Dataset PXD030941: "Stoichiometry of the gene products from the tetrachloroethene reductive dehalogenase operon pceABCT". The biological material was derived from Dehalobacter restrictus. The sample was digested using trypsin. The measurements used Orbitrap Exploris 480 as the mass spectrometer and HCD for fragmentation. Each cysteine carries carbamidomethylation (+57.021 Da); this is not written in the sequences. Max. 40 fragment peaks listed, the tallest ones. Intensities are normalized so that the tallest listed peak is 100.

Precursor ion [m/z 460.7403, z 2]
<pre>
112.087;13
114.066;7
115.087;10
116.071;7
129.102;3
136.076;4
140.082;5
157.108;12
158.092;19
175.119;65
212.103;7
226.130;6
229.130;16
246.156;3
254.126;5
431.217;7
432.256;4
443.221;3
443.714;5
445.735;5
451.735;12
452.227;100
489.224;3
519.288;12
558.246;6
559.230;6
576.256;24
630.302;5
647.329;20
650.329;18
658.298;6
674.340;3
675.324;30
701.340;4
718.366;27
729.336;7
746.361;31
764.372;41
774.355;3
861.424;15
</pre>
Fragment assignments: Imm-R-NH3 at 112.087, y1-H2O at 157.108, y1-NH3 at 158.092, y1 at 175.119, y2-NH3 at 229.130, y2 at 246.156, b2-NH3 at 254.126, y4 at 432.256, prec-H2O^2 at 451.735, prec-NH3^2 at 452.227, b4 at 489.224, y5 at 519.288, b5-H2O at 558.246, b5-NH3 at 559.230, b5 at 576.256, a6 at 647.329, y6 at 650.329, b6-NH3 at 658.298, b6 at 675.324, a7 at 718.366, b7-NH3 at 729.336, b7 at 746.361, y7 at 764.372
Call: RNMSSVAR
Conf.: 99%
Close rivals: none
Modified residues: none
Monoisotopic mass: 919.4658 Da
Mass error: +0.3 ppm
Bond coverage: 7 of 7
Protein match: HTH-type transcriptional regulator SarZ (GQ588_11940, A0A857DIY6)
Taxon: Dehalobacter restrictus
Order not fixed by the main ion series: none